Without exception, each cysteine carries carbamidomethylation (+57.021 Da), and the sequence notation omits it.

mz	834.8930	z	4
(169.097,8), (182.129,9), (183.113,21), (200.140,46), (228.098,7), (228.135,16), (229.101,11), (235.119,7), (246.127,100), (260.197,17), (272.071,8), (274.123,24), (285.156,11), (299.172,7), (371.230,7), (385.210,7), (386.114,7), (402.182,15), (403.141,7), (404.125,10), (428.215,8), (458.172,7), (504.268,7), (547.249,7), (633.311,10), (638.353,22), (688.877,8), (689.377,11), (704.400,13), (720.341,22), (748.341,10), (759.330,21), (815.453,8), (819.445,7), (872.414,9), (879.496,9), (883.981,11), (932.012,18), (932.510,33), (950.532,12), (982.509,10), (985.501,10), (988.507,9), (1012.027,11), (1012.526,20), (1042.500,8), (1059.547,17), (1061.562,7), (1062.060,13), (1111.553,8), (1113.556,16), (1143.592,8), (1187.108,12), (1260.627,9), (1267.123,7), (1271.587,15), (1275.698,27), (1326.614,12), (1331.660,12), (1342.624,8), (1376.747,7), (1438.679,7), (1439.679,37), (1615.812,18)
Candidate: CIQCNQCSYVCPHAAIRPFLIN(deam)EDELK, 98%
Mods: deamidation on N22; Calculated mass: 3335.5196 Da; Share of listed intensity explained: 34%; Bond coverage: 14 of 26; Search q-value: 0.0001
Peaks accounted for:
  246.13 a2
  932.51 y16^2
  274.12 b2
  1012.53 y17^2
  260.20 y2
  402.18 b3
  1062.06 y18^2
  1187.11 y20^2
  883.98 y15^2
  633.31 y5
  748.34 y6
  1143.59 y19^2
  815.45 y14^2
  403.14 internal-QCN
  1267.12 y21^2
  504.27 y4
  371.23 y3-H2O

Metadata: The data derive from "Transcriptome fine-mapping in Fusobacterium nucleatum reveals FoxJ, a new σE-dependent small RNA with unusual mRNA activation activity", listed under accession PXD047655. Sample species: Fusobacterium nucleatum subsp. nucleatum ATCC 23726. Experimental condition: strain: ATCC 23726; material: cells; genome: NZ_CP028109.1. The protein sample was treated with trypsin for digestion. Instrument = Orbitrap Fusion; fragmentation = HCD.